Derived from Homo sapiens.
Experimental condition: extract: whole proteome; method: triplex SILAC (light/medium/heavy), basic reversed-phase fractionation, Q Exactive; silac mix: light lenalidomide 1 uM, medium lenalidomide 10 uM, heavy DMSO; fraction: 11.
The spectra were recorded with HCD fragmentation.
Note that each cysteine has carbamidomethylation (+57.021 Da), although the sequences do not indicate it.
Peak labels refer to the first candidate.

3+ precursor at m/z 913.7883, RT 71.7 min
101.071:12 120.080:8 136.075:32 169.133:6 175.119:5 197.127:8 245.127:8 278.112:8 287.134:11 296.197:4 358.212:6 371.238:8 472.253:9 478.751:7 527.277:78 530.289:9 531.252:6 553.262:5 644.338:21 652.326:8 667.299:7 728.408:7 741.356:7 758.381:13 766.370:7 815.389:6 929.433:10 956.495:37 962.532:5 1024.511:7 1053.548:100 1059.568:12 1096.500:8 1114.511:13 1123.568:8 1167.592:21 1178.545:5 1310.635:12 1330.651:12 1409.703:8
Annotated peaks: 1053.548: y9; 527.277: y9^2+; 956.495: y8; 136.075: Imm-Y; 644.338: b6; 1167.592: y10; 1114.511: b11; 758.381: b7; 1330.651: y11; 101.071: Imm-Q; 1310.635: b13; 287.134: b3; 472.253: int(PFIN); 1409.703: b14; 245.127: int(PF); 278.112: int(YN); 1096.500: b11-H2O; 120.080: Imm-F; 197.127: int(PV); 371.238: y3; 728.408: y6; 478.751: y8^2+; 741.356: b7-NH3; 169.133: int(PV-CO); 531.252: b5; 358.212: int(PFI); 175.119: y1; 553.262: int(PDGSPV); 296.197: int(PVV)
Best candidate: TGQPFINPDGSPVVYNPPMTQQPVR
Est. probability: 99%
Modified residues: none; Explained intensity: 85%; Cleavages seen: 13 of 24; Protein's organism: Homo sapiens; Measured neutral mass: 2738.343 Da